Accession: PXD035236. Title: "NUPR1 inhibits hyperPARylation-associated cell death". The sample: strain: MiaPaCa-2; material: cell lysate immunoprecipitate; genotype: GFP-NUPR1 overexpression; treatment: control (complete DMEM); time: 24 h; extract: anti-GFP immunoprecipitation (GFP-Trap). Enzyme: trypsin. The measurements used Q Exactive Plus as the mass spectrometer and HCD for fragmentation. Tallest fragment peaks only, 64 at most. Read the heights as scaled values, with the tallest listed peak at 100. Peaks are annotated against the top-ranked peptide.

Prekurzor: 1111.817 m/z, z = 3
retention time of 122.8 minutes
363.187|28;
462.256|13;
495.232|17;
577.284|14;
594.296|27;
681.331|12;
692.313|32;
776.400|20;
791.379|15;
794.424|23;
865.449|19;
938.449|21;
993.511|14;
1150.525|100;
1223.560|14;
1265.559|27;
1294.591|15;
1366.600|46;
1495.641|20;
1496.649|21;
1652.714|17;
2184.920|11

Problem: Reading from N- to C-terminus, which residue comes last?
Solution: Lysine, K.

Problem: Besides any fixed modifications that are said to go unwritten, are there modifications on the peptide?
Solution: Yes. What should be reported: deamidation on N27.

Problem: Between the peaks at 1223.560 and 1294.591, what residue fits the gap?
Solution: The gap amounts to 71.031; the matching residue is alanine (A) at residue mass 71.037.

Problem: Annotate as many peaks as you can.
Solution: 363.187 -> y(3)+ +SEK, 462.256 -> y(4)+ +V, 577.284 -> y(5)+ +D, 692.313 -> y(6)+ +N[Deamidated], 791.379 -> y(7)+ +V, 938.449 -> y(8)+ +F, 1150.525 -> y(10)+ +PD, 1265.559 -> y(11)+ +D, 1366.600 -> y(12)+ +T, 1495.641 -> y(13)+ +E, 495.232 -> b(6)+, 594.296 -> b(7)+ +V, 681.331 -> b(8)+ +S, 794.424 -> b(9)+ +I, 865.449 -> b(10)+ +A, 993.511 -> b(11)+ +Q, 1223.560 -> b(13)+ +DD, 1294.591 -> b(14)+ +A, 1652.714 -> b(18)+, 776.400 -> b(9)-H2O+, 1496.649 -> y(13)+ isotope

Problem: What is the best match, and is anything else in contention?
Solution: ASAGHAVSIAQDDAGADDWETDPDFVN[Deamidated]DVSEK
Match confidence: 98%

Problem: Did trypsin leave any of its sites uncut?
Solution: None.